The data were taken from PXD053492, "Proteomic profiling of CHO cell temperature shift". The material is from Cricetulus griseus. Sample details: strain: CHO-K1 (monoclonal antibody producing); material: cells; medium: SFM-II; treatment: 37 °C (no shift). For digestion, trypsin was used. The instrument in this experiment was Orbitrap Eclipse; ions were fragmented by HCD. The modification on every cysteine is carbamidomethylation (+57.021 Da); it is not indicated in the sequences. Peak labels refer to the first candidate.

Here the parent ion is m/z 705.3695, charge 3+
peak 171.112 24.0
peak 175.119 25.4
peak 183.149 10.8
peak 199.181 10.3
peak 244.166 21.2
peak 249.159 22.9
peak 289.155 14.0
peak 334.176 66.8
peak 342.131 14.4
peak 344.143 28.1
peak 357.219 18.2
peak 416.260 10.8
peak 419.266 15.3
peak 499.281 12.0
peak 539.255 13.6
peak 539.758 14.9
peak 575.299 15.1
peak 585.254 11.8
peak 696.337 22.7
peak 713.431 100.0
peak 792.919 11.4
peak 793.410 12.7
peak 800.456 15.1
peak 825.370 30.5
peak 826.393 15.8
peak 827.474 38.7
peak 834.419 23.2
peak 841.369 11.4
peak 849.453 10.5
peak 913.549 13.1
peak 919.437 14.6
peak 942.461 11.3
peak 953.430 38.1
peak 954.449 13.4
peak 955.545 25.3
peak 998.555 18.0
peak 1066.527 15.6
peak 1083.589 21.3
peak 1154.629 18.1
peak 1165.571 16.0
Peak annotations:
  175.119 y1 +R
  416.260 y3 +QL
  713.431 y6 +PSL
  357.219 y6²⁺
  827.474 y7 +N
  1083.589 y9 +QQ
  1154.629 y10 +A
  834.419 y15²⁺
  171.112 b2 +VA
  334.176 b3 +Y
  942.461 b9-H2O
  342.131 internal PDE
  585.254 internal PDETAA
Best hit: VAYIPDETAAQQNPSLQLR
Confidence in the match: very likely
Chemical formula: C92H148N26O31; Monoisotopic mass: 2113.0804 Da; Precursor error: +3.0 ppm; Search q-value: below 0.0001; Order not fixed by the main ion series: V1-A2, P5-A9, P14-L16, Q17-L18